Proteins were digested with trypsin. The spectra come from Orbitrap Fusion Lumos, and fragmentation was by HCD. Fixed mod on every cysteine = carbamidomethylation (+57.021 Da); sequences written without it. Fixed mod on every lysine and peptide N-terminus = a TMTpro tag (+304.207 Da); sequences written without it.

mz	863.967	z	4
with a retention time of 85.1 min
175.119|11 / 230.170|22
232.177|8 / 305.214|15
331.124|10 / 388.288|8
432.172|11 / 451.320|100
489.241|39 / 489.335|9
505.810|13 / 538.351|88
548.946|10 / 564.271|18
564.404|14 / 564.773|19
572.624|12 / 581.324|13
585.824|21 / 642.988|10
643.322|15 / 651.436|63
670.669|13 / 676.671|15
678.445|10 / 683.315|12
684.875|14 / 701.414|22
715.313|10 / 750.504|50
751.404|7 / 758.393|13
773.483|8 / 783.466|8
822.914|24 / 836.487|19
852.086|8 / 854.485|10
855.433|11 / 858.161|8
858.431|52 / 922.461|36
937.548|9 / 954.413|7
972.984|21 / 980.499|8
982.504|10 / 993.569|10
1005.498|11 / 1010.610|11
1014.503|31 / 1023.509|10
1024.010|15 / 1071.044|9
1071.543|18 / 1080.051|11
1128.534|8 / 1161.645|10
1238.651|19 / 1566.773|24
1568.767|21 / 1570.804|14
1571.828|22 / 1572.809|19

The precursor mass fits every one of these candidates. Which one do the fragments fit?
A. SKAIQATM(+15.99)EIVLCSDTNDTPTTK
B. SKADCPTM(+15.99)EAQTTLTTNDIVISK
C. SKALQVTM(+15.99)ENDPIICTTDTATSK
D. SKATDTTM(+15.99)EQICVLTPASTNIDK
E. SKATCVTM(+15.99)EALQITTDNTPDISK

B - SKADCPTM(+15.99)EAQTTLTTNDIVISK.

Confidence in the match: secure
Fragment ions: 451.32 -> y1+, 538.35 -> y2+, 651.44 -> y3+, 858.43 -> b10++, 750.50 -> y4+, 922.46 -> b11++, 1014.50 -> b13-H2O++, 822.91 -> b9++, 585.82 -> b5++, 972.98 -> b12++, 1071.54 -> b14-NH3++, 305.21 -> cleaved tag, 1024.01 -> b13++ iso1, 684.88 -> b7++, 758.39 -> b8++, 505.81 -> b4++, 1080.05 -> b14++, 1010.61 -> b4+, 432.17 -> internal TTND, 331.12 -> internal TND, 1023.51 -> b13++, 1071.04 -> b14-H2O++